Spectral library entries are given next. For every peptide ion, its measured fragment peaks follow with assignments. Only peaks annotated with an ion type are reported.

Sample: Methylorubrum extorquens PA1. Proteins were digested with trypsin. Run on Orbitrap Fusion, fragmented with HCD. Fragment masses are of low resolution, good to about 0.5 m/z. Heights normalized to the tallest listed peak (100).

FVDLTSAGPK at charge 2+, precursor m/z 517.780
1. {129.18, 8} = y1-H2O
2. {219.19, 100} = a2
3. {244.14, 5} = y2
4. {247.16, 21} = b2
5. {301.22, 9} = y3
6. {362.18, 15} = b3
7. {363.33, 5} = b3 M+1
8. {459.24, 10} = y5
9. {560.31, 18} = y6
10. {673.50, 20} = y7
11. {674.45, 4} = y7 M+1
12. {788.50, 96} = y8
13. {789.49, 22} = y8 M+1
14. {887.64, 10} = y9
Confidence: confident

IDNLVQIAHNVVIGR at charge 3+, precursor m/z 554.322
1. {201.15, 22} = a2
2. {229.19, 36} = b2
3. {343.16, 46} = b3
4. {397.72, 35} = y7 2+
5. {433.51, 23} = y8 2+
6. {489.95, 41} = y9 2+
7. {603.60, 79} = y11 2+
8. {657.49, 16} = y6
9. {658.91, 17} = b12 2+
10. {660.24, 31} = y12 2+
11. {666.31, 25} = b6-NH3
12. {717.09, 17} = y13 2+
13. {774.73, 100} = y14 2+
14. {794.53, 30} = y7
15. {865.58, 30} = y8
16. {978.70, 23} = y9
17. {979.71, 16} = y9 M+1
18. {1106.68, 21} = y10
19. {1107.72, 19} = y10 M+1
Confidence: confident

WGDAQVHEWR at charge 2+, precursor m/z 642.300
1. {175.16, 22} = y1
2. {359.20, 100} = b3
3. {361.22, 40} = y2
4. {364.01, 15} = y5 2+
5. {463.49, 12} = y7 2+
6. {490.37, 12} = y3
7. {549.55, 23} = y9 2+
8. {627.40, 19} = y4
9. {633.67, 92} = prec-H2O 2+
10. {726.40, 12} = y5
11. {854.57, 10} = y6
Confidence: confident

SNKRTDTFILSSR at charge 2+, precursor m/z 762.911
1. {175.12, 19} = y1
2. {532.56, 17} = b9 2+
3. {662.49, 11} = y11 2+
4. {702.40, 50} = b6
5. {703.46, 17} = b6 M+1
6. {754.28, 100} = prec-H2O 2+
7. {823.61, 37} = y7
8. {824.58, 13} = y7 M+1
9. {1039.65, 13} = y9
Confidence: confident